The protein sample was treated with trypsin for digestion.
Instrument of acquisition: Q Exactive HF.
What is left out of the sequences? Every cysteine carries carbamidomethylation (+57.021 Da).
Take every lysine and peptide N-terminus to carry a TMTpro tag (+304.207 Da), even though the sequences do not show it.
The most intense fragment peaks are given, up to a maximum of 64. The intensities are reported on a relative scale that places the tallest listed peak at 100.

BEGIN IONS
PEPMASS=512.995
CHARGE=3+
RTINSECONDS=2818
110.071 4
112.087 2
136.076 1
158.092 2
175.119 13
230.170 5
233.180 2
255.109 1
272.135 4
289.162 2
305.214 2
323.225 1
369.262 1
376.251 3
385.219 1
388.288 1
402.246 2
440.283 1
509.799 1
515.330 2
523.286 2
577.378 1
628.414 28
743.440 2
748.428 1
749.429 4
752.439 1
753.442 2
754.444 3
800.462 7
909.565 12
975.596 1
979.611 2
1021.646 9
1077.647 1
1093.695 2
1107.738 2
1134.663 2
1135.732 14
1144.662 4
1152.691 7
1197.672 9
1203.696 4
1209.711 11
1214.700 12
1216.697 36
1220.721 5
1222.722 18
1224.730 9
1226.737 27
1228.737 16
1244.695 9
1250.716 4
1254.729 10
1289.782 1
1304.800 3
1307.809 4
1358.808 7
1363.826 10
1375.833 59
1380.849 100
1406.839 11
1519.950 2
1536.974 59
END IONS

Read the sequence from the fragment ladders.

Given a precursor m/z of 512.995 and a charge of 3+, the neutral mass equals 1535.963 Da.

y series (read from the C-terminus; start 19.018, water plus a proton):
y1 175.119: +156.101 = R
y2 289.162: +114.043 = N
y3 402.246: +113.084 = L/I
y4 515.330: +113.084 = L/I
y5 628.414: +113.084 = L/I
y6 743.440: +115.026 = D
y7 800.462: +57.022 = G
Delta mass, final y ion to intact peptide (MH+): 736.51 = K(+304.21) with the terminal +304.21

Start at 1.007 (a proton) and follow the b series from the N-terminus:
b ion 909.565: +908.558 = a gap of unknown composition
b ion 1135.732: +226.167 = a mass that would fit L/I + L/I
Taking water and the last b ion from MH+ leaves 383.23 = a gap of unknown composition

The sequence assigned to this spectrum is KGDLLLNR, and its computed mass is 1535.964 Da. The mass differences alone cannot distinguish L from I.

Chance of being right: 0.99
Matched peaks:
112.087 imm R-NH3
158.092 y1-NH3
175.119 y1
272.135 y2-NH3
289.162 y2
305.214 whole tag
369.262 b1++
385.219 y3-NH3
402.246 y3
515.330 y4
628.414 y5
743.440 y6
800.462 y7
909.565 b3
1107.738 a5
1135.732 b5
1536.974 p